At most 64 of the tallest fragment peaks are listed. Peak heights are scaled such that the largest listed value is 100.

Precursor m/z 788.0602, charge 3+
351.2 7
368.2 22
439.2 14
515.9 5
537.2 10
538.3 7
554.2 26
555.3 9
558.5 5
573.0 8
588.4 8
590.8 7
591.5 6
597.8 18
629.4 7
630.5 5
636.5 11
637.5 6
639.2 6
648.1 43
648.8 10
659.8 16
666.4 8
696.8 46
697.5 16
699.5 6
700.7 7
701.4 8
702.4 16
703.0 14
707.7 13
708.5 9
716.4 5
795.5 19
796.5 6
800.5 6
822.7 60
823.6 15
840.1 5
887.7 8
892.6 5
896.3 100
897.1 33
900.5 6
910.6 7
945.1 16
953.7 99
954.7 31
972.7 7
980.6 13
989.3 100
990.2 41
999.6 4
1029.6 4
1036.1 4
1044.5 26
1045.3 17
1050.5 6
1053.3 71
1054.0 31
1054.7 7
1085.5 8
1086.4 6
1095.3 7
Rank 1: EQQADFVLHNNRDEQHLLR
Posterior probability: 0.99
Elemental formula: C100H156N34O33
Calculated mass: 2361.1574 Da
Organism: Bdellovibrio bacteriovorus
Order not fixed by the main ion series: E1-Q2, V7-L8, Q15-R19
Fragment assignments:
b3-H2O 368.2
b4-H2O 439.2
b5-H2O 554.2
b5-H2O 13C 555.3
y9(2+) 590.8
y14(3+) 597.8
y10(2+) 648.1
b11(2+) 648.8
y16(3+) 659.8
y5 666.4
b6-H2O 701.4
b6-NH3 or y17(3+) 702.4
y11(2+) 716.4
y6 795.5
y6 13C 796.5
y13(2+) 822.7
y14(2+) 896.3
y7 910.6
y15(2+) 953.7
y16(2+) 989.3
b9-H2O 1050.5
y17(2+) 1053.3

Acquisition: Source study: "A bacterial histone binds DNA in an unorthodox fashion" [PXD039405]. Conditions of this sample: organism: Bdellovibrio bacteriovorus; material: cells; extract: sucrose gradient top fraction (soluble cytosolic proteins); method: LTQ Orbitrap Velos, CID, 120 min stepped gradient. Proteins were subjected to digestion with trypsin. The method of fragmentation was CID. Fragment masses are of low resolution, good to about 0.5 m/z.